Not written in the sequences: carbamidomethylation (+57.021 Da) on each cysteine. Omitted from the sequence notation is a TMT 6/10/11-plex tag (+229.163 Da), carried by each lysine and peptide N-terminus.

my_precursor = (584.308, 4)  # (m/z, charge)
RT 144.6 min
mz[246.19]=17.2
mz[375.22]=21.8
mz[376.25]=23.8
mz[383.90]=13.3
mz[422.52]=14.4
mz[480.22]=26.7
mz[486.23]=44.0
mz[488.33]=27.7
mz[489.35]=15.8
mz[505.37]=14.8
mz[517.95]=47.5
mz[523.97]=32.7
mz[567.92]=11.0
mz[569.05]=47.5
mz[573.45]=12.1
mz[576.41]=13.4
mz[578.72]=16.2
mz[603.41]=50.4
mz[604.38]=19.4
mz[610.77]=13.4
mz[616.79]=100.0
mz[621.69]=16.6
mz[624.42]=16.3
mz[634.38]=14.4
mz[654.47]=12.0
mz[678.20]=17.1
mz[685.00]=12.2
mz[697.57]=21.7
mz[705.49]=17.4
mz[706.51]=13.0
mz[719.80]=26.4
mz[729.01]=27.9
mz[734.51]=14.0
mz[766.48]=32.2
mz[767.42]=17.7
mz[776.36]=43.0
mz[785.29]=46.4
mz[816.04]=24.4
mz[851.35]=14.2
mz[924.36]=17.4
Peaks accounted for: 246.19 (y2 +AR), 375.22 (y3 +E), 488.33 (y4 +L), 603.41 (y5 +D), 766.48 (y6 +Y), 383.90 (y6^2), 567.92 (y14^3), 634.38 (b4), 705.49 (b5 +A), 621.69 (b9^2), 678.20 (b10^2 +L), 486.23 (b11^3 +T), 785.29 (b12^2 +L), 523.97 (b12^3), 616.79 (y15^3 or b14^3), 924.36 (b14^2 or y15^2), 604.38 (y5 isotope), 767.42 (y6 isotope)
Proposed peptide: EGAFAYVHHLTLYDLEAR [almost certain]
PTMs: only the fixed ones | Molecular formula: C105[13C]4H161N26[15N]O30 | Share of listed intensity explained: 52% | From protein: Guanine nucleotide exchange protein SMCR8 (SMCR8, Q8TEV9) | Observed mass: 2333.203 Da

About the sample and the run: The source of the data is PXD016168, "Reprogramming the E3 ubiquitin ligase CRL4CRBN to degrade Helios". Sample from Homo sapiens. Conditions of this sample: run type: fraction series; strain: Jurkat; material: cells; health: T-cell acute lymphoblastic leukemia cell line; time: 4 hours; tmt channels: vehicle (DMSO) x3, ALV1 1 µM, ALV2 1 µM; fraction: 17. Digestion enzyme: trypsin. Instrument and fragmentation method: Orbitrap Fusion Lumos, CID. Fragment m/z values are accurate only to about 0.5.